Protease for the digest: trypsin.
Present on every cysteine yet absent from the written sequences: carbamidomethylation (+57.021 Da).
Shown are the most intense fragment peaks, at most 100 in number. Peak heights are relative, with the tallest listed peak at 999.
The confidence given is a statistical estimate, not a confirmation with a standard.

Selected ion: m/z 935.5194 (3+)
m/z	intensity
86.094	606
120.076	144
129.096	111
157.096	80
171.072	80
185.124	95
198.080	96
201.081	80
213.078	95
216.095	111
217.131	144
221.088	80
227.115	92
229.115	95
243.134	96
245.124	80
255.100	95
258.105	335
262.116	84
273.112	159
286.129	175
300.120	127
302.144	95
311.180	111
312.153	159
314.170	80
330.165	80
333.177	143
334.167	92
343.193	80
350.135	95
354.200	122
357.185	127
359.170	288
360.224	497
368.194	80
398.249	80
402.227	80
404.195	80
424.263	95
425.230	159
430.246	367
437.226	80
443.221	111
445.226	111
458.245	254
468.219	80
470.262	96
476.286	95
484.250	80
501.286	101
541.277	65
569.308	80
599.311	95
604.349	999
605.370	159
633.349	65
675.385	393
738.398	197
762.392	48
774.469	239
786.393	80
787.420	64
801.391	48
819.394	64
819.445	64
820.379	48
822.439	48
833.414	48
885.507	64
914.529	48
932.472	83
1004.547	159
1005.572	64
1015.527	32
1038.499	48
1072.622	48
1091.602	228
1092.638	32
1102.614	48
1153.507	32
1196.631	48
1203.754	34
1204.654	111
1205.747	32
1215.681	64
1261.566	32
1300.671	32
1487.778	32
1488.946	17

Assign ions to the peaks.
86.094 immonium L/I | 157.096 b2 | 216.095 int. NT | 243.134 int. LE | 262.116 int. FGG | 286.129 b3 | 312.153 int. TEV-H2O | 314.170 int. EAL | 330.165 int. TEV | 343.193 y4-NH3 | 350.135 int. EYG | 357.185 b4 | 359.170 int. PFGG | 360.224 y4 | 443.221 int. EALE | 458.245 int. PFGGV | 470.262 b5 | 599.311 b6 | 604.349 y6 | 675.385 y7 | 738.398 y15^2 | 762.392 b7 | 774.469 y8 | 801.391 b8-H2O | 819.394 b8 | 885.507 y9-H2O | 932.472 b9 | 1004.547 y10 | 1091.602 y11 | 1102.614 b11 | 1204.654 y12 | 1215.681 b12 | 1300.671 y13-NH3 | 1487.778 b15

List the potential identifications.
VGEALEYGIIGINTGIISTEVAPFGGVK
P(correct): 99%
Other candidates: none found

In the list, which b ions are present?
b2, b3, b4, b5, b6, b7, b8, b9, b11, b12 and b15.

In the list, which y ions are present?
y4, y6, y7, y8, y10, y11, y12 and y15.

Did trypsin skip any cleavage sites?
No.

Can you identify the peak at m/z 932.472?
m/z 932.472 is labelled b9, which refers to the first 9 residues (VGEALEYGI), charge 1+.